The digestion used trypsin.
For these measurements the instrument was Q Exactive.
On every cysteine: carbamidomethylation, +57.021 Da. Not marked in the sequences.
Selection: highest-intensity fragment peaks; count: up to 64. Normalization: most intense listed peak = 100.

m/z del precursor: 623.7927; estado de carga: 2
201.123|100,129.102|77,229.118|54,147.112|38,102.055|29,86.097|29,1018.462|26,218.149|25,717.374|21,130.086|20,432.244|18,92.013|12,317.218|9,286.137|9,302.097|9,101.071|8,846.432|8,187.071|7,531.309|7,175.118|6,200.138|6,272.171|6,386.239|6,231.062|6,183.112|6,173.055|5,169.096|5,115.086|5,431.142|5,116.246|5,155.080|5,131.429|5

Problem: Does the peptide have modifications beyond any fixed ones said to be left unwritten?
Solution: No, nothing to report.

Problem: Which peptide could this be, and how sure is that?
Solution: VEGDEGEVDVAK 99%

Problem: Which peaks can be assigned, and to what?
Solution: 102.055 (Imm-E) | 129.102 (y1-H2O) | 130.086 (y1-NH3) | 147.112 (y1) | 173.055 (GD internal) | 187.071 (EG internal) | 200.138 (y2-H2O) | 201.123 (a2) | 218.149 (y2) | 229.118 (b2) | 286.137 (b3) | 302.097 (EGD internal) | 317.218 (y3) | 431.142 (EGDE internal) | 432.244 (y4) | 531.309 (y5) | 717.374 (y7) | 1018.462 (y10)

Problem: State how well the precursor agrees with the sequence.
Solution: The theoretical m/z is 623.7935, which gives an error of -1.3 ppm.

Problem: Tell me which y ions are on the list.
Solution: y1, y2, y3, y4, y5, y7 and y10.

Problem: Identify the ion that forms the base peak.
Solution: The ion at m/z 201.123 is a2, corresponding to the first 2 residues (VE), charge 1+, minus CO.

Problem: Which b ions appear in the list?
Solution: b2 and b3.